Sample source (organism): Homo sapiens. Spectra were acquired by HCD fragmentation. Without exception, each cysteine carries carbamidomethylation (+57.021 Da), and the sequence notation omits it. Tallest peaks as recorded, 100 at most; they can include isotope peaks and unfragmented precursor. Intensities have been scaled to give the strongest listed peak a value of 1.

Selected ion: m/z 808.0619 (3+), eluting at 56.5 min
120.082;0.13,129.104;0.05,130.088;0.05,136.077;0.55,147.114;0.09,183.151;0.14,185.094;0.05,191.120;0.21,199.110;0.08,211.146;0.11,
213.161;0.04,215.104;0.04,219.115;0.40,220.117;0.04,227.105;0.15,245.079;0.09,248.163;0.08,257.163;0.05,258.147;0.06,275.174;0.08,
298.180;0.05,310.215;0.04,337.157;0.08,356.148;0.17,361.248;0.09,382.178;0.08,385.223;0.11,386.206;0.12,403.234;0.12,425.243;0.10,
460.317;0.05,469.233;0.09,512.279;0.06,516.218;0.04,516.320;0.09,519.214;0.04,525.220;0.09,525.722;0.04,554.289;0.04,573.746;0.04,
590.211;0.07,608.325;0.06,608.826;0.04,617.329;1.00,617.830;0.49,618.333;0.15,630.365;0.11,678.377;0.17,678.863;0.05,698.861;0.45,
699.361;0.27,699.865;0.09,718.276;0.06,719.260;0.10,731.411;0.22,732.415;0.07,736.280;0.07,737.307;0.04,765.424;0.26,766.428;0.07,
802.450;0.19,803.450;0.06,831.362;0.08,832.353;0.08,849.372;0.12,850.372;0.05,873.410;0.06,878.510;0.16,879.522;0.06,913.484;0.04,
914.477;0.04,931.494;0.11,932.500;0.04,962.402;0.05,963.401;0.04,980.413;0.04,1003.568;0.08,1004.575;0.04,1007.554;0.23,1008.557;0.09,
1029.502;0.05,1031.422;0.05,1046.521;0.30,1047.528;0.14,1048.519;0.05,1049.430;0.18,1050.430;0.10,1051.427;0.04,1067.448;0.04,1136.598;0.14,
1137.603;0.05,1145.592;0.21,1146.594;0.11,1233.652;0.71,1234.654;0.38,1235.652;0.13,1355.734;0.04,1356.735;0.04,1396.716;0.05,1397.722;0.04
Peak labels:
147.11  y1 +K
248.16  y2 +T
361.25  y3 +L
460.32  y4 +V
765.42  y7 +SSM
878.51  y8 +I
1007.55  y9 +E
1136.60  y10 +E
1233.65  y11 +P
617.33  y11^2
1396.72  y12 +Y
698.86  y12^2
129.10  y1-18
130.09  y1-17
608.33  y11-18^2
191.12  internal AF-28
199.11  internal PE-28
213.16  internal VL
219.12  internal AF
227.11  internal PE
245.08  internal EN[Deamidated]
356.15  internal PEE
382.18  internal AFY
469.23  internal PEEI
519.21  internal YPEE
120.08  immonium F
136.08  immonium Y
220.12  internal AF M+1
608.83  y11-18^2 M+1
617.83  y11^2 M+1
618.33  y11^2 M+2
699.36  y12^2 M+1
699.87  y12^2 M+2
766.43  y7 M+1
1008.56  y9 M+1
1137.60  y10 M+1
1234.65  y11 M+1
1235.65  y11 M+2
1397.72  y12 M+1
Candidate: SYKGEN[Deamidated]KAFYPEEISSMVLTK
How sure: more likely than not
Competing matches: SYKGENKAFYPEEISSMVLTK selected as M+1 (less likely)
The 1 Da shift has two readings: isotope or deamidation.
Protein: Heat shock 70 kDa protein 1-like (HSPA1L, P34931)
Position in protein: 108-128
Measured neutral mass: 2421.164 Da